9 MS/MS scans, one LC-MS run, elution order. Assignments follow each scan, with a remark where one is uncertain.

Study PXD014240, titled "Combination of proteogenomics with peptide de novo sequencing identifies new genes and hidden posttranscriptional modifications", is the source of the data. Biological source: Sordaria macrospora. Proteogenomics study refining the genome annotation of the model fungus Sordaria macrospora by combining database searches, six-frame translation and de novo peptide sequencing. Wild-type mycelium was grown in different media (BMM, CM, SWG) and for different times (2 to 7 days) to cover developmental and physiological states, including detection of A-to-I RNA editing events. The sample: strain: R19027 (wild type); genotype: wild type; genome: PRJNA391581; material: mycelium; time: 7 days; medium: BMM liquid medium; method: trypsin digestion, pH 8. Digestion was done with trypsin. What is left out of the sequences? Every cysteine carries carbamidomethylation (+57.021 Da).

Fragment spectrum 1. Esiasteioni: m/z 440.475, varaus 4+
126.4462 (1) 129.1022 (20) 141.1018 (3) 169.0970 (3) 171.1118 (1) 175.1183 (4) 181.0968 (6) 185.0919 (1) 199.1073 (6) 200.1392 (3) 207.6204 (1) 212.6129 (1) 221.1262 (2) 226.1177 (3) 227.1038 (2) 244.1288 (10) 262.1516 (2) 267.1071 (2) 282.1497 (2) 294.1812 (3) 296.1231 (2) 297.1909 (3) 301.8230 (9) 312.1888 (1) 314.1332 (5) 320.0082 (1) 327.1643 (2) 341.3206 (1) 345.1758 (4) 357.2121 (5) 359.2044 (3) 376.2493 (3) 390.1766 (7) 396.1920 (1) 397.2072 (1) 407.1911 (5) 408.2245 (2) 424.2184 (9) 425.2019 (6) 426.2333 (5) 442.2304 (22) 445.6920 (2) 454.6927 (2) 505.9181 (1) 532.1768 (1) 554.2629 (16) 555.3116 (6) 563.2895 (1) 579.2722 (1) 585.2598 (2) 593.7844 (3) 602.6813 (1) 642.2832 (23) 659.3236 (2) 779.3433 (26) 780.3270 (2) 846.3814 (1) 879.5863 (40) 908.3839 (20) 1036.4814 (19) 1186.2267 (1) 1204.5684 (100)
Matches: {"KDPTLPAKEHGN(-nh3)EPSR": 0.70}
Measured neutral mass: 1757.871 Da
Explained peaks:
141.1018 internal PA-CO
169.0970 internal PA
171.1118 internal PT-CO
175.1183 y(1)
181.0968 internal PT-H2O
185.0919 internal PS
199.1073 internal PT
200.1392 internal AK
212.6129 b(4)-H2O++
226.1177 b(2)-H2O
227.1038 b(2)-NH3
244.1288 b(2)
262.1516 y(2)
267.1071 internal EH
294.1812 internal PTL-H2O
296.1231 internal DPT-H2O
297.1909 internal PAK
312.1888 internal PTL
314.1332 internal DPT
359.2044 y(3)
390.1766 y(7)++
424.2184 b(4)-H2O
425.2019 b(4)-NH3
426.2333 internal PAKE
442.2304 b(4)
445.6920 y(8)-H2O++
454.6927 y(8)++
505.9181 y(14)+++
554.2629 y(10)++
555.3116 b(5)
563.2895 internal PAKEH
585.2598 y(5)
593.7844 y(11)-H2O++
642.2832 y(6)
659.3236 y(12)++
779.3433 y(7)
908.3839 y(8)
1036.4814 y(9)
1204.5684 y(11)

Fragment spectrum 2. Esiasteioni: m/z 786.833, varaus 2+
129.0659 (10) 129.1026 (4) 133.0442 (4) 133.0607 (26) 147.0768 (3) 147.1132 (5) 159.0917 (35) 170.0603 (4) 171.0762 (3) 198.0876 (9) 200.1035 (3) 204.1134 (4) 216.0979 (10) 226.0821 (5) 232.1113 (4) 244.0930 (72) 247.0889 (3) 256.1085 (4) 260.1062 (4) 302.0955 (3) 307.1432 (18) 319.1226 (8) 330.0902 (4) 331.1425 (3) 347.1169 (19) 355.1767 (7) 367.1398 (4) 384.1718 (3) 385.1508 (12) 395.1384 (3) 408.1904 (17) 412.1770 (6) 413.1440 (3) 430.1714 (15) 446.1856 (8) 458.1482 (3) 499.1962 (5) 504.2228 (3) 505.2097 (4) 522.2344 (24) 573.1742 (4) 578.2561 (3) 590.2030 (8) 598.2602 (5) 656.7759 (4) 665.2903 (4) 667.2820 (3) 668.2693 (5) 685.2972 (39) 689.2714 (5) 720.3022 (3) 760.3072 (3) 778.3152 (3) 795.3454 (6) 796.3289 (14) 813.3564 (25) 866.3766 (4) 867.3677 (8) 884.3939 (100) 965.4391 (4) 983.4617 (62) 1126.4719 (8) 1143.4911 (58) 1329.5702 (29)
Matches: {"N(deam)QWCVAQYNTCK": 0.85, "NQ(deam)WCVAQYNTCK": 0.10}
Positional isomers that this scan does not fully resolve.
Chemical formula: C66H97N19O22S2
Protein: DUF7707 domain-containing protein (SMACR_04937, A0A8S8ZJC3)
Organism: Sordaria macrospora
Measured neutral mass: 1571.651 Da
Order taken from the database: N1-Q2
Explained peaks (top candidate):
129.1026 y(1)-H2O
133.0442 imm. C(cam)
147.1132 y(1)
159.0917 imm. W
200.1035 internal AQ
216.0979 a(2)
226.0821 b(2)-H2O
232.1113 internal CV-CO
244.0930 b(2)
260.1062 internal CV
307.1432 y(2)
319.1226 internal WC-CO
331.1425 internal CVA
347.1169 internal WC
408.1904 y(3)
413.1440 b(3)-NH3
430.1714 b(3)
446.1856 internal WCV
504.2228 y(4)-H2O
505.2097 y(4)-NH3
522.2344 y(4)
573.1742 b(4)-NH3
590.2030 b(4)
656.7759 y(10)-NH3++
665.2903 y(10)++
667.2820 y(5)-H2O
668.2693 y(5)-NH3
685.2972 y(5)
689.2714 b(5)
760.3072 b(6)
778.3152 prec-NH3++
795.3454 y(6)-H2O
796.3289 y(6)-NH3
813.3564 y(6)
866.3766 y(7)-H2O
867.3677 y(7)-NH3
884.3939 y(7)
983.4617 y(8)
1126.4719 y(9)-NH3
1143.4911 y(9)
1329.5702 y(10)

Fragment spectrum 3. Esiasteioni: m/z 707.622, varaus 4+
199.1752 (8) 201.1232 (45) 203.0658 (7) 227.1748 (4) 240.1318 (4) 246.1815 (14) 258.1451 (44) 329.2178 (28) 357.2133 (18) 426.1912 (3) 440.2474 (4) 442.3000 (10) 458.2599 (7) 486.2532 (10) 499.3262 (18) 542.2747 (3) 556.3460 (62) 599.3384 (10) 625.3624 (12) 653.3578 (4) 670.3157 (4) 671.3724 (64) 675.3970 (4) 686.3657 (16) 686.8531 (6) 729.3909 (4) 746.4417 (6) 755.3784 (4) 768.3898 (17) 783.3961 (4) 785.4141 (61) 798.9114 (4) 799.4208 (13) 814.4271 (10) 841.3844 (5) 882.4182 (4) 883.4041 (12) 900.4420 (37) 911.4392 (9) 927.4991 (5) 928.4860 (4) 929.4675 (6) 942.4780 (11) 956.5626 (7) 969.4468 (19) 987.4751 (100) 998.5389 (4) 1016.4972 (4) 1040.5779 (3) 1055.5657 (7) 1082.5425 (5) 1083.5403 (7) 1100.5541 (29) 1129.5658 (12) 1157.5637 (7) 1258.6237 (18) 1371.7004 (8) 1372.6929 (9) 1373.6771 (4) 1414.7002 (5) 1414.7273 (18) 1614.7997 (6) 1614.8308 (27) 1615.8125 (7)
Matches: {"SLGVTSQGAGASLKDIEILSDNN(deam)GGPVVK": 0.99}
Chemical formula: C120H203N33O45
Protein: Fatty acid synthase subunit alpha (SMACR_00841, A0A8S8ZM27)
Organism: Sordaria macrospora
Measured neutral mass: 2826.459 Da
Order taken from the database: S1-L2, S6-A11, L13-D15, I16-E17, P26-V27, V28-K29
Explained peaks:
201.1232 b(2)
203.0658 internal SD
227.1748 internal IL
240.1318 b(3)-H2O
246.1815 y(2)
258.1451 b(3)
329.2178 a(4)
357.2133 b(4)
440.2474 b(5)-H2O
442.3000 y(4)
458.2599 b(5)
486.2532 internal KDIE
499.3262 y(5)
542.2747 y(11)-NH3++
556.3460 y(6)
671.3724 y(7)
686.8531 b(15)++
768.3898 y(8)-NH3
783.3961 b(9)-H2O
785.4141 y(8)
798.9114 b(17)-H2O++
882.4182 y(9)-H2O
883.4041 y(9)-NH3
900.4420 y(9)
929.4675 b(11)
987.4751 y(10)
1016.4972 b(12)
1082.5425 y(11)-H2O
1083.5403 y(11)-NH3
1100.5541 y(11)
1372.6929 b(15)
1614.8308 b(17)

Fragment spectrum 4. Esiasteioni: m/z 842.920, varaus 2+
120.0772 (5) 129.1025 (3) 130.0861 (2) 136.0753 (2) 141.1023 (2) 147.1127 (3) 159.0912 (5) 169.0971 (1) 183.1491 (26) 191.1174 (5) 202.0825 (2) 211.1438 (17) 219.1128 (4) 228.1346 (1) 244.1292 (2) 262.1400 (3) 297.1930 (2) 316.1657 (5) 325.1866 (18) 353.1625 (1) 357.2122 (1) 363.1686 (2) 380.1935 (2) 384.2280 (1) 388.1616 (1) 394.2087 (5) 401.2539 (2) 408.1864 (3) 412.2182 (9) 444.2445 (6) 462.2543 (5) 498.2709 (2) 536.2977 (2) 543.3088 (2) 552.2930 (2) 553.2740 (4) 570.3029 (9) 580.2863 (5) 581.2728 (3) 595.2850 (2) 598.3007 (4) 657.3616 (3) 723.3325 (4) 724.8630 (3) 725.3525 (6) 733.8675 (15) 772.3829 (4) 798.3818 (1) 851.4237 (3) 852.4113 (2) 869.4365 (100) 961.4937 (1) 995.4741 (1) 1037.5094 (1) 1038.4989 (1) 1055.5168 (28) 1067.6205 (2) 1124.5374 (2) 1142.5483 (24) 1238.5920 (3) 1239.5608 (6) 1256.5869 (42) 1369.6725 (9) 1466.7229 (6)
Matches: no peptide assigned
Measured neutral mass: 1683.825 Da

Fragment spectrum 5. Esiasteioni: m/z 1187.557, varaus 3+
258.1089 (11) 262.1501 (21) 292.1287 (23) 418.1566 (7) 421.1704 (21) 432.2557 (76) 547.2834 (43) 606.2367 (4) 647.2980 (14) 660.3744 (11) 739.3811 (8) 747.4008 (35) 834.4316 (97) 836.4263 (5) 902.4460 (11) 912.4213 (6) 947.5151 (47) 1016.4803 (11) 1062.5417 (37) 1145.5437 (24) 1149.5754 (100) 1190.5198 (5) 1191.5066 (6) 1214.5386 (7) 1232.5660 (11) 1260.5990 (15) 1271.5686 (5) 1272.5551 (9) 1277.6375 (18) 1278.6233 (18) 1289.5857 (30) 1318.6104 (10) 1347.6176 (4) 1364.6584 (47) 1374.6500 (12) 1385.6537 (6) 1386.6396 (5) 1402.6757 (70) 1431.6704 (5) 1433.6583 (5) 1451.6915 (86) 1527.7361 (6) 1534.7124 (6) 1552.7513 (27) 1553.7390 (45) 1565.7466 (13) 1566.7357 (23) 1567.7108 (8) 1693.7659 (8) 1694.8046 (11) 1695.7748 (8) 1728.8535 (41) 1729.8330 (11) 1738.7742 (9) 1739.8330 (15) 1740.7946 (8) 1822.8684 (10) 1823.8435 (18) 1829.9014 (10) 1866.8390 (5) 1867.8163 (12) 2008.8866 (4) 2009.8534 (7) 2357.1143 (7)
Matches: {"VIAW(kyn)QHYNESGIYQEWTSSQSDISSIDGLSR": 0.80}
Measured neutral mass: 3559.649 Da
Explained peaks:
258.1089 internal QE
262.1501 y(2)
292.1287 internal YQ
418.1566 internal SQSD
421.1704 internal YQE
432.2557 y(4)
547.2834 y(5)
660.3744 y(6)
739.3811 b(6)
747.4008 y(7)
834.4316 y(8)
902.4460 b(7)
947.5151 y(9)
1016.4803 b(8)
1062.5417 y(10)
1145.5437 b(9)
1149.5754 y(11)
1214.5386 b(10)-H2O
1232.5660 b(10)
1260.5990 y(12)-NH3
1271.5686 b(11)-H2O
1272.5551 b(11)-NH3
1277.6375 y(12)
1289.5857 b(11)
1347.6176 y(13)-NH3
1364.6584 y(13)
1385.6537 b(12)-NH3
1402.6757 b(12)
1433.6583 y(14)-H2O
1451.6915 y(14)
1534.7124 y(15)-H2O
1552.7513 y(15)
1565.7466 b(13)
1693.7659 b(14)
1822.8684 b(15)
2008.8866 b(16)

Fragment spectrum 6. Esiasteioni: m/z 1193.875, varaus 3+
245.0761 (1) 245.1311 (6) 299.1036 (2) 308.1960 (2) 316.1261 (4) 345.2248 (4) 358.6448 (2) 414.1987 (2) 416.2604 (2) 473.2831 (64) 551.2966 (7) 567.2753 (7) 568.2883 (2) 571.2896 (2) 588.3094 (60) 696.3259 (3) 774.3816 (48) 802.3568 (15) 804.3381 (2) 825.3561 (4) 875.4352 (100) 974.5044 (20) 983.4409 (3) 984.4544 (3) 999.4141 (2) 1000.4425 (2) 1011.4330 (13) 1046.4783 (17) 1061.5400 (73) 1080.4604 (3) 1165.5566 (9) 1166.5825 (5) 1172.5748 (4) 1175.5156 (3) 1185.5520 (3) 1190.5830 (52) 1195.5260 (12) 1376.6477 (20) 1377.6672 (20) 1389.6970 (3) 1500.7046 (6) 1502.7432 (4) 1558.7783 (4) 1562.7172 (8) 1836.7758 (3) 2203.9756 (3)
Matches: {"LMFGTDHPFFPPLGSDEEGEWESVTWN(deam)GAAVR": 0.90}
Chemical formula: C163H227N39O51S
Protein: Amidohydrolase-related domain-containing protein (SMACR_02181, A0A8S8ZTF0)
Organism: Sordaria macrospora
Measured neutral mass: 3578.603 Da
Order taken from the database: L1-M2, F3-H7, P8-F9, F10-E18, G19-E20, A30-R32
Explained peaks:
245.0761 internal DE
245.1311 b(2)
308.1960 internal PPL
316.1261 internal EW
345.2248 y(3)
416.2604 y(4)
473.2831 y(5)
567.2753 internal PPLGSD
571.2896 y(6)-NH3
588.3094 y(6)
774.3816 y(7)
802.3568 b(7)
875.4352 y(8)
974.5044 y(9)
1000.4425 b(18)-H2O++
1046.4783 b(9)
1061.5400 y(10)
1172.5748 y(11)-H2O
1175.5156 b(10)-H2O
1190.5830 y(11)
1195.5260 b(21)++
1376.6477 y(12)
1562.7172 y(14)
2203.9756 b(20)

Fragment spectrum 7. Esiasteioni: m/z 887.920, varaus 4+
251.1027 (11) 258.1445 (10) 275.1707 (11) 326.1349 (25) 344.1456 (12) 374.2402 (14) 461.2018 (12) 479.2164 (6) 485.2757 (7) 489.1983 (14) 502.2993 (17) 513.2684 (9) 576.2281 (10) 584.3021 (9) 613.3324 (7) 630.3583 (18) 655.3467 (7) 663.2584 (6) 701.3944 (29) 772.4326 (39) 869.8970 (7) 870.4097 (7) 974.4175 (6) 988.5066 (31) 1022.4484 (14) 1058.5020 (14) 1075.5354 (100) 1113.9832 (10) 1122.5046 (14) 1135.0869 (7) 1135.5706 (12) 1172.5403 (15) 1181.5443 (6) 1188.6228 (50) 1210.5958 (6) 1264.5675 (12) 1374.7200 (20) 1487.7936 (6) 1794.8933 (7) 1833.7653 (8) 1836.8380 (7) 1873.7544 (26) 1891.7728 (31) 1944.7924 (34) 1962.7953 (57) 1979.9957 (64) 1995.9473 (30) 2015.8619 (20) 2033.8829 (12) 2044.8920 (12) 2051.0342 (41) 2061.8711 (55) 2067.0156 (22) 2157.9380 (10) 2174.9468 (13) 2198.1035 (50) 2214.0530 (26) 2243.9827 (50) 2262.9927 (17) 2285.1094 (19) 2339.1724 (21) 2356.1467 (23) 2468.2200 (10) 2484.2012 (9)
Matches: {"EVDYSSPSSLQAAFAGQDAVISVISTDAAQQVQK, carrying a calcium ion in place of two protons (+37.947 Da) at an undetermined site": 0.90}
Protein: NmrA-like domain-containing protein (SMACR_07474, A0A8S8ZJ84)
Organism: Sordaria macrospora
Measured neutral mass: 3547.651 Da
Explained peaks:
251.1027 internal YS
258.1445 y(2)-NH3
275.1707 y(2)
326.1349 b(3)-H2O
344.1456 b(3)
374.2402 y(3)
485.2757 y(4)-NH3
489.1983 b(4)-H2O
502.2993 y(4)
513.2684 internal PSSLQ
576.2281 b(5)-H2O
584.3021 internal PSSLQA
613.3324 y(5)-NH3
630.3583 y(5)
663.2584 b(6)-H2O
701.3944 y(6)
772.4326 y(7)
988.5066 y(9)
1058.5020 y(10)-NH3
1075.5354 y(10)
1188.6228 y(11)
1264.5675 b(12)
1374.7200 y(13)
1487.7936 y(14)
1873.7544 b(18)-H2O
1891.7728 b(18)
1944.7924 b(19)-H2O
1962.7953 b(19)
1995.9473 y(19)
2033.8829 a(20)
2061.8711 b(20)
2067.0156 y(20)
2157.9380 b(21)-NH3
2174.9468 b(21)
2214.0530 y(21)
2243.9827 b(22)-H2O
2285.1094 y(22)
2356.1467 y(23)
2484.2012 y(24)

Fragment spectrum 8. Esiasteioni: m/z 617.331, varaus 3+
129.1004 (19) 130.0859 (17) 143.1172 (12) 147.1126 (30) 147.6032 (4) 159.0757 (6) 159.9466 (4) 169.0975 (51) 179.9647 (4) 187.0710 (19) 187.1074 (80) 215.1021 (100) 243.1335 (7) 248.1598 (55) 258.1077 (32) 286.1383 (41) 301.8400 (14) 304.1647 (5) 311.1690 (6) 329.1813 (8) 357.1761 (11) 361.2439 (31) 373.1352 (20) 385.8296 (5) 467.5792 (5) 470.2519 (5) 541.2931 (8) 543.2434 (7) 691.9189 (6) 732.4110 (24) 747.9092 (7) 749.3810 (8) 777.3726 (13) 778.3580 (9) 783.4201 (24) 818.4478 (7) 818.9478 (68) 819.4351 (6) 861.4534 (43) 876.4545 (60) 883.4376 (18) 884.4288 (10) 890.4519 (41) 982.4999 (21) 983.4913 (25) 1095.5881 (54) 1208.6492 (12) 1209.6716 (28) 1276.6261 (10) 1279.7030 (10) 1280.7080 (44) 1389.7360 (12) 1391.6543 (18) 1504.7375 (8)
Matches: {"VDAADVALLVEELELTK plus a sodium ion in place of a proton (+21.982 Da), site not determined": 0.90}
Protein: Nascent polypeptide-associated complex subunit alpha-like UBA domain-containing protein (SMACR_04835, A0A8S8ZVA1)
Organism: Sordaria macrospora
Measured neutral mass: 1848.971 Da
Explained peaks:
129.1004 y(1)-H2O
130.0859 y(1)-NH3
147.1126 y(1)
159.0757 internal DA-CO
187.0710 internal DA
187.1074 a(2)
215.1021 b(2)
243.1335 internal EL
248.1598 y(2)
258.1077 internal DAA
286.1383 b(3)
329.1813 a(4)
357.1761 b(4)
361.2439 y(3)
373.1352 internal DAAD
732.4110 y(6)
818.4478 y(15)++
883.4376 y(7)
982.4999 y(8)
1095.5881 y(9)
1279.7030 y(11)

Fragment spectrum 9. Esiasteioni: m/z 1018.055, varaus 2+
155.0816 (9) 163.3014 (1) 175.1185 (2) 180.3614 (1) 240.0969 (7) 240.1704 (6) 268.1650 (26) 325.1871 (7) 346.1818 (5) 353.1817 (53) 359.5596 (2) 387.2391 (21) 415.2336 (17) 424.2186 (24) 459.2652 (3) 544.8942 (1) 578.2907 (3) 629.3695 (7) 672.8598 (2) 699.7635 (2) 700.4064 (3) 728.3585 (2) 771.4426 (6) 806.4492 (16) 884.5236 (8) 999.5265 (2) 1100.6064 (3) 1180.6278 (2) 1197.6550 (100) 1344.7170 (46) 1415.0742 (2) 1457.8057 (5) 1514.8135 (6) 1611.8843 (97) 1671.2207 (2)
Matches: {"AN(-nh3)ALAPGLFPSELAAGLIGNR": 0.70}
Measured neutral mass: 2034.095 Da
Explained peaks:
155.0816 internal PG
175.1185 y(1)
240.0969 b(3)
268.1650 internal PGL
325.1871 a(4)
346.1818 y(3)
353.1817 b(4)
415.2336 internal PGLF
424.2186 b(5)
459.2652 y(4)
578.2907 b(7)
629.3695 y(6)
672.8598 y(13)++
700.4064 y(7)
771.4426 y(8)
806.4492 y(16)++
884.5236 y(9)
1100.6064 y(11)
1180.6278 y(12)-NH3
1197.6550 y(12)
1344.7170 y(13)
1457.8057 y(14)
1514.8135 y(15)
1611.8843 y(16)